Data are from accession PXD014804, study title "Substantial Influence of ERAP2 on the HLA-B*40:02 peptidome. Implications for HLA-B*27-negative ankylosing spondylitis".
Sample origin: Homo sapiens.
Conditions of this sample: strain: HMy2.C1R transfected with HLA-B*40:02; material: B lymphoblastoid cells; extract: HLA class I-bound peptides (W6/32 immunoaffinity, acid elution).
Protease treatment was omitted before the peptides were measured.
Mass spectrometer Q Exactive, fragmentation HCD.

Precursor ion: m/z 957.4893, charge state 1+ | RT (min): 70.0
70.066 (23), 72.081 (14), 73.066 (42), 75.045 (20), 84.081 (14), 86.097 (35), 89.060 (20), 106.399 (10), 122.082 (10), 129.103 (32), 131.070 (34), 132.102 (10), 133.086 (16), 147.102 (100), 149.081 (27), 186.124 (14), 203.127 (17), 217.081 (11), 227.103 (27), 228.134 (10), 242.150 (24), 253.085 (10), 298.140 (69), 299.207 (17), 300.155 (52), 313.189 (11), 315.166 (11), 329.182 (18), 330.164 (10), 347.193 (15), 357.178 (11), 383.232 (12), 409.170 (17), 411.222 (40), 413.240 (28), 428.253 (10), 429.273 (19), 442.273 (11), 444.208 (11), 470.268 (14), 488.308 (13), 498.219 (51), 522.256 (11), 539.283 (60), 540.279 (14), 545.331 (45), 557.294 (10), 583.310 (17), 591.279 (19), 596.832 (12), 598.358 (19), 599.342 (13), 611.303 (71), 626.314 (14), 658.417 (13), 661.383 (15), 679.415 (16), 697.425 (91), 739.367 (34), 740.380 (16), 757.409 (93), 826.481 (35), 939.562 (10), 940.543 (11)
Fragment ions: 132.102 is y1+ +L | 347.193 is y3+ +QS | 757.409 is y7+ | 298.140 is b3+ +AEP | 498.219 is b5+ +EA | 611.303 is b6+ +L | 739.367 is b7+ +Q | 329.182 is y3-H2O+ | 740.380 is y7-NH3+ | 409.170 is b4-H2O+ | 583.310 is a6+ | 313.189 is int. ALQ | 411.222 is int. PEAL | 539.283 is int. PEALQ | 626.314 is int. PEALQS | 70.066 is immonium P | 86.097 is immonium L/I
Possible sequences:
1) AEPEALQSL | 99%
Mass error: +0.6 ppm; Bond coverage: 6 of 8; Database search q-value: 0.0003; Protein's organism: Homo sapiens